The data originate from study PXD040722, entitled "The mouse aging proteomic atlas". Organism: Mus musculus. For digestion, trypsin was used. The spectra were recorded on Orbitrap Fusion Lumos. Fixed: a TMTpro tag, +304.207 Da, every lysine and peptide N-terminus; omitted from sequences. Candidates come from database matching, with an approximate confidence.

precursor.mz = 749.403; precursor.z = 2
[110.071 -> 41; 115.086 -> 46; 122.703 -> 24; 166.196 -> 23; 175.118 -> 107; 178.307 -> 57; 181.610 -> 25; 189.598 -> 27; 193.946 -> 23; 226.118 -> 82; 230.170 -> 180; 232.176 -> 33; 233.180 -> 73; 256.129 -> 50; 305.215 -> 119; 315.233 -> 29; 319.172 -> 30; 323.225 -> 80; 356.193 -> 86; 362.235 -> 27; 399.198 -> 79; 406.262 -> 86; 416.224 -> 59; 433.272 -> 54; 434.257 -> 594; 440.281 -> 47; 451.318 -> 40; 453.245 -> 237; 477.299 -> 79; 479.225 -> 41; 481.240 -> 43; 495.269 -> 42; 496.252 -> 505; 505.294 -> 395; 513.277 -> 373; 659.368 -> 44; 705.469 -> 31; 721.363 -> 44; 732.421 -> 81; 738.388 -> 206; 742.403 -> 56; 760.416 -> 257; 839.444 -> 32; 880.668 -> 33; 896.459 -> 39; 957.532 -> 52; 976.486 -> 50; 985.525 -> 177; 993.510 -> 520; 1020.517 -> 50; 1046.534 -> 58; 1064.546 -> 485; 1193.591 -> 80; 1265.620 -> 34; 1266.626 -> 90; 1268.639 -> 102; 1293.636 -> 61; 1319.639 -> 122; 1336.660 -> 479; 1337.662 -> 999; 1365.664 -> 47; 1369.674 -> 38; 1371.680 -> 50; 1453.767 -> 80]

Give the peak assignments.
175.118 = y(1), 319.172 = y(3), 416.224 = y(4), 513.277 = y(5), 738.388 = y(7), 839.444 = y(8), 896.459 = y(9), 993.510 = y(10), 1064.546 = y(11), 434.257 = b(1), 505.294 = b(2), 659.368 = b(4), 760.416 = b(5), 985.525 = b(7), 399.198 = y(4)-NH3, 495.269 = y(5)-H2O, 496.252 = y(5)-NH3, 721.363 = y(7)-NH3, 976.486 = y(10)-NH3, 1046.534 = y(11)-H2O, 742.403 = b(5)-H2O, 406.262 = a(1), 477.299 = a(2), 732.421 = a(5), 957.532 = a(7), 226.118 = int PQ, 256.129 = int PGT, 481.240 = int PGTPQ, 305.215 = cleaved tag

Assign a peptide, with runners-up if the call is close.
EAPGTPQPPGSR (firm)